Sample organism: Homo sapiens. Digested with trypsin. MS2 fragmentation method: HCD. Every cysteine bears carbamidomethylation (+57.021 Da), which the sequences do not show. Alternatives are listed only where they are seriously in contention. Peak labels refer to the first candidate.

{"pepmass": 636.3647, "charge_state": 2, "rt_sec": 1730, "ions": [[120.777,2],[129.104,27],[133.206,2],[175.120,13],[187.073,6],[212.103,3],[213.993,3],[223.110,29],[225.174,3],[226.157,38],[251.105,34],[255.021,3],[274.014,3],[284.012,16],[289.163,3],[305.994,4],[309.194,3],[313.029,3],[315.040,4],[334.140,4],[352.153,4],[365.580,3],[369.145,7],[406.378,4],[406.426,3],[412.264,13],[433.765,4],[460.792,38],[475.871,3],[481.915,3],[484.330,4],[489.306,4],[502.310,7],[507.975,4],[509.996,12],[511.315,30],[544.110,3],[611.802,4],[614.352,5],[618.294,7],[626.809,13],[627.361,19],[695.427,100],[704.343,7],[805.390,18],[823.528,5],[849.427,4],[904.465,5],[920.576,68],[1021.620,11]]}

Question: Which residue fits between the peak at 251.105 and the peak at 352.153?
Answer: Observed 101.048, residue mass 101.048, matched to threonine (T).

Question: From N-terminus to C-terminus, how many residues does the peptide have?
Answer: Length: 11 residues.

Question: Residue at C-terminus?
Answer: Arginine, R.

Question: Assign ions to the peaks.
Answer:
175.12 y1+
484.33 y4+
695.43 y6+
823.53 y7+
412.26 y7++
920.58 y8+
460.79 y8++
1021.62 y9+
511.32 y9++
251.11 b2+
352.15 b3+
502.31 y9-H2O++
334.14 b3-H2O+
223.11 a2+
627.36 precursor-H2O++
212.10 PN internal
226.16 PK internal

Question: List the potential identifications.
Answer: SYTPKPNPVIR, near certain, 99%